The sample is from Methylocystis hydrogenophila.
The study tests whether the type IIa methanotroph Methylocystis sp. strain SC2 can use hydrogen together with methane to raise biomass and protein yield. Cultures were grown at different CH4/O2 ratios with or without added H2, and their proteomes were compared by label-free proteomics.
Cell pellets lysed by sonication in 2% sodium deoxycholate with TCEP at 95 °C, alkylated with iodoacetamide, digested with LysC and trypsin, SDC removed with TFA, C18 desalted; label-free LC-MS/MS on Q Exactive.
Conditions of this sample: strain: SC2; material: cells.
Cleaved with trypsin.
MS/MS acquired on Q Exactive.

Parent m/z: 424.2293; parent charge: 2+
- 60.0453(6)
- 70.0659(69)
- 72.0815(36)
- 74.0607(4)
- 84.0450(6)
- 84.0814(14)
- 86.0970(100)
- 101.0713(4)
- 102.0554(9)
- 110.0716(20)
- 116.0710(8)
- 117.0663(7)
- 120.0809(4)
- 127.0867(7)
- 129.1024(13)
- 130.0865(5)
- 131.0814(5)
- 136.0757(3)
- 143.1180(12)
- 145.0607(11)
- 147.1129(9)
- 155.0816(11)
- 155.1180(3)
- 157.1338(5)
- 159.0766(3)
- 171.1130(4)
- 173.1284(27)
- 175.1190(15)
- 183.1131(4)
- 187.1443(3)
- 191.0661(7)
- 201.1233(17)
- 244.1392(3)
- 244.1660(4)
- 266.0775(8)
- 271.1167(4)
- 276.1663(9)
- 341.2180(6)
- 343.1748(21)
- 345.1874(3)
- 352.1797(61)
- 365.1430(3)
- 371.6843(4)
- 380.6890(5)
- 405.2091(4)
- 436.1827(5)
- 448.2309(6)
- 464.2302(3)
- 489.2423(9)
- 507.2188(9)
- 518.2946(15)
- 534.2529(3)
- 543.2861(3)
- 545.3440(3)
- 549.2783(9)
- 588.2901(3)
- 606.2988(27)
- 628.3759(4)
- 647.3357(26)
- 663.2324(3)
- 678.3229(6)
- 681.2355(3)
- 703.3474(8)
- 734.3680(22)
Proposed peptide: LSELETR (confidence 0.99)
Modifications: none
Intensity explained: 35%
Backbone bonds with an ion: 6 of 6
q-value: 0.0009
Precursor neutral mass: 846.444 Da
Assignments:
  175.1190 y1
  276.1663 y2
  405.2091 y3
  518.2946 y4
  647.3357 y5
  734.3680 y6
  201.1233 b2
  183.1131 b2-H2O
  173.1284 a2
  60.0453 imm. S
  74.0607 imm. T
  84.0450 imm. E-H2O
  86.0970 imm. L/I
  102.0554 imm. E
Likely interfering peptide: SGPGTSWR, 2+, precursor 424.21. Ions: b2 145.0607, y3 448.2309, y4 549.2783, y5 606.2988, y6 703.3474